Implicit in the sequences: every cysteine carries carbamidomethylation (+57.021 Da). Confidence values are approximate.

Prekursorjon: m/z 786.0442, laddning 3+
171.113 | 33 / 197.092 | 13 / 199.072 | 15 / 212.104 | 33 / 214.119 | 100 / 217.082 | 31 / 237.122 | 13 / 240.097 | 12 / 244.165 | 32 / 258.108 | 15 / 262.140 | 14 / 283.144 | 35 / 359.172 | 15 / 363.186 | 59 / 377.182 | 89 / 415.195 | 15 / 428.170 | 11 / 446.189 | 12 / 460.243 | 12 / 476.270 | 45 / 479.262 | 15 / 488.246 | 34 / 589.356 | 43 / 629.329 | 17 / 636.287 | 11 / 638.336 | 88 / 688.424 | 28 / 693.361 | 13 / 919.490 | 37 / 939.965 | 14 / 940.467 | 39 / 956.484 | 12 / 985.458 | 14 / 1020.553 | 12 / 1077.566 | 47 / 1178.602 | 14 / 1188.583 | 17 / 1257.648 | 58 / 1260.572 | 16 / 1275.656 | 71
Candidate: VNYMQTSEQPTGTCAVLLTDK (secure)
Modified residues: only the fixed ones
Chemical formula: C99H162N26O36S2
Theoretical neutral mass: 2355.1086 Da
Intensity explained: 75%
Backbone bonds with an ion: 13 of 20
Neutral mass: 2355.111 Da
Stretches of unproven order: V1-N2, M4-Q5, T6-Q9, C14-A15, D20-K21
Fragment matches: 262.140 = y2 +DK | 363.186 = y3 +T | 476.270 = y4 +L | 589.356 = y5 +L | 688.424 = y6 +V | 919.490 = y8 +CA | 460.243 = y8^2 | 1020.553 = y9 +T | 1077.566 = y10 +G | 1178.602 = y11 +T | 1275.656 = y12 +P | 638.336 = y12^2 | 214.119 = b2 +VN | 377.182 = b3 +Y | 636.287 = b5 +MQ | 1257.648 = y12-18 | 629.329 = y12-18^2 | 693.361 = y13-18^2 | 197.092 = b2-17 | 359.172 = b3-18 | 171.113 = internal AV | 199.072 = internal SE-18 | 217.082 = internal SE | 240.097 = internal EQ-18 | 258.108 = internal EQ | 446.189 = internal QTSE

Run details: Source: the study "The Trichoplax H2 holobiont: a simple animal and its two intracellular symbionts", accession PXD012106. The sample comes from Trichoplax sp. H2. The protein sample was treated with trypsin for digestion. Precursors were fragmented using HCD; instrument: Q Exactive.